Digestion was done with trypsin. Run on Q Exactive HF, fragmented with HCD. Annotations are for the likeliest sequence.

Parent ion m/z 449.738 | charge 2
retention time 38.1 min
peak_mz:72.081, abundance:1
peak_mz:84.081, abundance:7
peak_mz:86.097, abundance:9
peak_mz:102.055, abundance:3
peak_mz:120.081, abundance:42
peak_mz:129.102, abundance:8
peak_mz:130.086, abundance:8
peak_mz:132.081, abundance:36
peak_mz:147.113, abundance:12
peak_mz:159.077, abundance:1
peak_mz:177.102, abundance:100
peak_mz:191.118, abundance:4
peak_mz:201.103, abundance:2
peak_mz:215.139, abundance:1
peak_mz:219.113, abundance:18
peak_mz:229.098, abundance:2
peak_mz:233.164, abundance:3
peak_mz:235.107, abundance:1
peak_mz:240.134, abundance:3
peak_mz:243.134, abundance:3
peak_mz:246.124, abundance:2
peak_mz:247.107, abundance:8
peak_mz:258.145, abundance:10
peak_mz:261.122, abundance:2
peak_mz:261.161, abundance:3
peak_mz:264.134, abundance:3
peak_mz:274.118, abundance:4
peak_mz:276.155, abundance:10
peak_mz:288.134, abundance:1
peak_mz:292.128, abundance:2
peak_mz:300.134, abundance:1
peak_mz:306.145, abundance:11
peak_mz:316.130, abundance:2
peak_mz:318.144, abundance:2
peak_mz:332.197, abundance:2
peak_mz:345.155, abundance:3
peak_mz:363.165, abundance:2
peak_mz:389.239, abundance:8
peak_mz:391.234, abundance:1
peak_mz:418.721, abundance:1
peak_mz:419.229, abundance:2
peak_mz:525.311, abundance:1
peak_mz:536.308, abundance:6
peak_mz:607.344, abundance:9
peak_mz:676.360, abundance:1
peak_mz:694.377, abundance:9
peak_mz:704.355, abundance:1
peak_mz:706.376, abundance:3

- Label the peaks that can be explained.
  * 147.11 = y1
* 276.16 = y2
* 389.24 = y3
* 536.31 = y4
* 607.34 = y5
* 694.38 = y6
* 292.13 = b2
* 363.17 = b3
* 129.10 = y1-H2O
* 130.09 = y1-NH3
* 258.15 = y2-H2O
* 676.36 = y6-H2O
* 274.12 = b2-H2O
* 345.16 = b3-H2O
* 177.10 = a1
* 264.13 = a2
* 159.08 = internal SA
* 191.12 = internal AF-CO
* 215.14 = internal LE-CO
* 219.11 = internal AF
* 233.16 = internal FL-CO
* 243.13 = internal LE
* 261.16 = internal FL
* 288.13 = internal SAF-H2O
* 306.15 = internal SAF
* 332.20 = internal AFL
* 419.23 = internal SAFL
* 84.08 = immonium K-NH3
* 86.10 = immonium L/I
* 102.06 = immonium E
* 120.08 = immonium F

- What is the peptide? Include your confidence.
  * (cam)-FSAFLEK - 0.90

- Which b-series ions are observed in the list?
  b2 and b3.

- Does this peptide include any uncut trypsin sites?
  No missed sites.